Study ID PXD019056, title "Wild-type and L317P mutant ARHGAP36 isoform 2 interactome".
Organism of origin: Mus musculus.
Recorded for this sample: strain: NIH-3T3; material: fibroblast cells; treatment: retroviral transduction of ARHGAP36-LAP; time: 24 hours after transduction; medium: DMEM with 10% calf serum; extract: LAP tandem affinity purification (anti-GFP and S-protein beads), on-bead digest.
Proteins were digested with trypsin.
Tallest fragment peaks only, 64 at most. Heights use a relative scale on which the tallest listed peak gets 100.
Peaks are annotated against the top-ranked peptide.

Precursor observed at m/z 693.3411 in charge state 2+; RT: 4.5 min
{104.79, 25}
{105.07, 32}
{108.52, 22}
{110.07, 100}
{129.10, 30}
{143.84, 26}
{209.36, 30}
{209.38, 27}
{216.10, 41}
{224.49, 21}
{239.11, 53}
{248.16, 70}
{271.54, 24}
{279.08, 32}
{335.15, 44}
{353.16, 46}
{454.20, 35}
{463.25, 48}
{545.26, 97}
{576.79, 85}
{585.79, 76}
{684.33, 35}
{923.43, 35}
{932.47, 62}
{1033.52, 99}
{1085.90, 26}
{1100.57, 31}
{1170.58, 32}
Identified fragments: 110.07 imm(H), 129.10 y1-H2O, 216.10 b2, 239.11 internal-HT, 248.16 y2, 335.15 b3-H2O, 353.16 b3, 454.20 b4, 463.25 y4, 576.79 y11-H2O++, 585.79 y11++, 684.33 precursor-H2O++, 923.43 b9, 932.47 y9, 1033.52 y10, 1170.58 y11
Peptide candidates:
- SQHTGNAQVSQTK, probability 90%
Modified residues: none
Molecular formula: C55H92N20O22
Calculated mass: 1384.6695 Da
Precursor mass error: -1.3 ppm
Intensity explained: 69%
Protein's organism: Mus musculus
Observed mass: 1384.668 Da
Residues whose order the peaks leave open: S1-Q2, G5-V9, S10-Q11, T12-K13